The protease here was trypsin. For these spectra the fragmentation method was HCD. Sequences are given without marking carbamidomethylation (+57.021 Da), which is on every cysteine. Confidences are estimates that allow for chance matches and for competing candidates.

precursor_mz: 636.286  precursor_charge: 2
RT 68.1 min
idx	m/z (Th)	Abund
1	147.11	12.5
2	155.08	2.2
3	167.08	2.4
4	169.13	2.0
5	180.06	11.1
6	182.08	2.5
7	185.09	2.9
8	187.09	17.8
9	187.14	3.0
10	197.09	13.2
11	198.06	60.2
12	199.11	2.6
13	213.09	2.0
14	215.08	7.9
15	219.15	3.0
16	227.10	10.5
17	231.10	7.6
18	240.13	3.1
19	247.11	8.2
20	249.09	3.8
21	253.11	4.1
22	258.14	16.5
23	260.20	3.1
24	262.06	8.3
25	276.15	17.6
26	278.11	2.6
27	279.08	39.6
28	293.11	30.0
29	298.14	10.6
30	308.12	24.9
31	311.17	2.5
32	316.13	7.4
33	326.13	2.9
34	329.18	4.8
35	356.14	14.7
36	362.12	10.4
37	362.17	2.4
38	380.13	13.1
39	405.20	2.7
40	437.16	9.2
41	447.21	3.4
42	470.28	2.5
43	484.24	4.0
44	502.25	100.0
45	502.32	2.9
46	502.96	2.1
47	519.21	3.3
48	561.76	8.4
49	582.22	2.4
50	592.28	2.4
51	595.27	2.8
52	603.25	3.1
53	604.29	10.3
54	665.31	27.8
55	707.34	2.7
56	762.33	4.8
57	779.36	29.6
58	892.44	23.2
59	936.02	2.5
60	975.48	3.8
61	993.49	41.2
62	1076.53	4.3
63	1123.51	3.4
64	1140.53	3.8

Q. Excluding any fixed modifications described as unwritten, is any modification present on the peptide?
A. Yes. Mods: oxidation on M2.

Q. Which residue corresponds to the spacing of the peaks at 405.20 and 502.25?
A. gap=97.05; residue=proline (P); residue mass=97.05

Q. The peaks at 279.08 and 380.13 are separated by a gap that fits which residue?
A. A difference of 101.05 is observed; it matches threonine (T), residue mass 101.05.

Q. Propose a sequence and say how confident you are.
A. MM(+15.99)TLNYPEEK
Certainty: 95%

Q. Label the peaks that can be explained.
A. {"y4": 502.25, "y8": 993.49, "b2": 279.08, "y6": 779.36, "y5": 665.31, "y7": 892.44, "y2": 276.15, "y2-H2O": 258.14, "int PEE": 356.14, "b3": 380.13, "y1": 147.11, "int PE": 227.10, "b3-H2O": 362.12, "precursor-CH4SO++": 604.29, "y9-H2O++": 561.76, "b2-CH4SO": 215.08, "b3-CH4SO": 316.13, "y6-NH3": 762.33, "int TLN": 329.18, "y4-H2O": 484.24, "y9": 1140.53, "int M(+15.99)T": 249.09, "y8-H2O": 975.48, "int YPEE": 519.21, "y3": 405.20, "int PE-CO": 199.11, "int NY": 278.11, "int TLN-H2O": 311.17, "int M(+15.99)TL": 362.17}

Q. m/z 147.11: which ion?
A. The peak at m/z 147.11 is assigned to y1, which represents the last residue (K), charge 1+.

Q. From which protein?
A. NADH-quinone oxidoreductase subunit I (nuoI, Q6MIR9, Bdellovibrio bacteriovorus), residues 39 to 48.

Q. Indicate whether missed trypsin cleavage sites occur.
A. It has none.

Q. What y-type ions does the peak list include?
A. y1, y2, y3, y4, y5, y6, y7, y8 and y9.